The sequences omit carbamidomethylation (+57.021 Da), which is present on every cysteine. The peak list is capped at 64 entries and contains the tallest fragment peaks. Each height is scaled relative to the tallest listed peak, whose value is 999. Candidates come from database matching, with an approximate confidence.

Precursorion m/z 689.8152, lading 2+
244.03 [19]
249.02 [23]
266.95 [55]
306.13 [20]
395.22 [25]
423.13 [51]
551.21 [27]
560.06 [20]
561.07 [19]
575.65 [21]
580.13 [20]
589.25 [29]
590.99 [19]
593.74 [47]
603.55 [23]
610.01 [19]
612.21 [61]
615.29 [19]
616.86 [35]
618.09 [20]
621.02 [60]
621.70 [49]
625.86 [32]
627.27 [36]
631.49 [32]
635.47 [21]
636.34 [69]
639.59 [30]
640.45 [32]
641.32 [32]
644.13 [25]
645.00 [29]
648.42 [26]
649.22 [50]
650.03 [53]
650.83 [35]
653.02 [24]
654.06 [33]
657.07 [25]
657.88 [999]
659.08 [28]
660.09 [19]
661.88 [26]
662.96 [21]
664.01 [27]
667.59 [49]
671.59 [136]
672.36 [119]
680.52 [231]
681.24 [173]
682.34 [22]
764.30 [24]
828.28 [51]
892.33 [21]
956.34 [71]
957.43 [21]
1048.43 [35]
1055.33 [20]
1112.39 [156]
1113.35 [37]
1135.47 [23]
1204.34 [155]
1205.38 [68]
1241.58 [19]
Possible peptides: {"HEGVKM[Oxidation]YNCPK": 0.99}
Calculated mass: 1377.6169 Da | Precursor mass error: -0.8 ppm | Share of listed intensity explained: 21% | Neutral mass: 1377.616 Da
Identified fragments:
y2 244.03
b2-H2O 249.02
b2 266.95
b3-H2O 306.13
a4 395.22
b4 423.13
b5 551.21
p-H2O 2+ 680.52
y6 828.28
y7 956.34
y9 1112.39
y9 isotope 1113.35
b9 1135.47

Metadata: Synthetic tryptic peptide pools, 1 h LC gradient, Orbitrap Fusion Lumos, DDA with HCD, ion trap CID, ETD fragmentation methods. The sample: run type: standard; material: synthetic tryptic peptide pool. Fragmentation type: CID. Fragments were measured at unit resolution, so match them within 0.5 m/z. The sample consists of synthetic peptides.